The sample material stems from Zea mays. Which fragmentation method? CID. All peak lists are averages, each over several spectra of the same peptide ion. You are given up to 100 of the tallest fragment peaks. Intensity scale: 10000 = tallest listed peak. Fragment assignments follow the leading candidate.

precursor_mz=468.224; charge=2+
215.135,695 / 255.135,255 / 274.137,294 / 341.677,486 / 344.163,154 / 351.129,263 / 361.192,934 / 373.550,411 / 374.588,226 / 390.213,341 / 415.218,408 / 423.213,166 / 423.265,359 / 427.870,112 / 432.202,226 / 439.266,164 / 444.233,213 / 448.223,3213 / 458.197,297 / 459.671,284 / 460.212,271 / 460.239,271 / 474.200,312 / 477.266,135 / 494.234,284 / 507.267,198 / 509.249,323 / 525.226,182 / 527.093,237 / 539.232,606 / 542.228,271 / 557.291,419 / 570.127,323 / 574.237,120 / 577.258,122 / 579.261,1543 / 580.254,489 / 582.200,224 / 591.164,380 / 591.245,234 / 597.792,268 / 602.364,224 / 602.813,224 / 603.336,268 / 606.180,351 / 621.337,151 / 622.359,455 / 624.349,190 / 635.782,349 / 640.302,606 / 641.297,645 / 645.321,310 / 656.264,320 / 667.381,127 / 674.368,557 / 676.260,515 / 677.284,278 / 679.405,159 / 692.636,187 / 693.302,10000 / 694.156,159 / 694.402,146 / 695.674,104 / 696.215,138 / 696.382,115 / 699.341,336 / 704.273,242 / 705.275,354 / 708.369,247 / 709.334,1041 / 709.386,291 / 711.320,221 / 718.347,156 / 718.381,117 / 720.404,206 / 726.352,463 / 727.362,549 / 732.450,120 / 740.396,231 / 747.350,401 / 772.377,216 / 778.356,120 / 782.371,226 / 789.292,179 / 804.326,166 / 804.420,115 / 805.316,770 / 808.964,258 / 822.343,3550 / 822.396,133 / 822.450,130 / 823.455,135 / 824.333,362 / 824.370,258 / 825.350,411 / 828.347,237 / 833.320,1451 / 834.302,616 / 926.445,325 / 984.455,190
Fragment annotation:
- a2, 215.135
- y2-NH3, 344.163
- y2, 361.192
- y3, 448.223
- y4, 579.261
- y5, 693.302
- y6-H2O, 804.326
- y6-NH3, 805.316
- y6, 822.343
Peptide call: LENMSWR - near certain, 99%
Modified residues: none
Theoretical neutral mass: 934.4331 Da
Matched intensity: 44%
Order taken from the database: W6-R7